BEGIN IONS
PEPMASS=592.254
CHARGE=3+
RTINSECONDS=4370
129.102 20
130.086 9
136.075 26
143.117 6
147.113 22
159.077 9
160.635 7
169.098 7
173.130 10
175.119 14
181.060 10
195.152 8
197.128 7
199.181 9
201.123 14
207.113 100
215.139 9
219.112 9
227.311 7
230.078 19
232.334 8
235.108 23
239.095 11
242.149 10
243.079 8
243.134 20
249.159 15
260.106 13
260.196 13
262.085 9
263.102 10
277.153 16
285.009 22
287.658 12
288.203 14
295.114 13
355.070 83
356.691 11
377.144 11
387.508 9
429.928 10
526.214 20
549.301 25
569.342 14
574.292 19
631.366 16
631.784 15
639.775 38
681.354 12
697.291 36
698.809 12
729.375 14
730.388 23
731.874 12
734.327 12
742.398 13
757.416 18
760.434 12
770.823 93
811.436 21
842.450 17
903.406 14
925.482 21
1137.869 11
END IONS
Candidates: {"SFFDNISC[Carbamidomethyl]DDNRER": "high, 90%"}
Monoisotopic mass: 1773.7377 Da | Matched intensity: 30% | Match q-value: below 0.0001 | Protein: Protein LSM14 homolog A (Lsm14a, Q8K2F8) | Position in protein: 367-380 | Taxon: Mus musculus | Neutral mass: 1773.740 Da
Peak assignments:
* 175.119 = y(1)
* 207.113 = a(2)
* 235.108 = b(2)
* 287.658 = y(4)²⁺
* 377.144 = int. FDN
* 526.214 = y(8)²⁺
* 639.775 = y(10)²⁺
* 697.291 = y(11)²⁺
* 770.823 = y(12)²⁺

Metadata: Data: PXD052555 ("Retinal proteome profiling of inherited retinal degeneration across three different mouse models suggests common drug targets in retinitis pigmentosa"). The specimen is from Mus musculus. Recorded for this sample: material: retina; genotype: Pde6b rd10 homozygous; health: retinitis pigmentosa model; time: postnatal day 38; setting: dark rearing to postnatal day 28, then cyclic light rearing for 9 days; sex: male. Protein cleavage by trypsin. Precursors were fragmented using HCD; instrument: Q Exactive.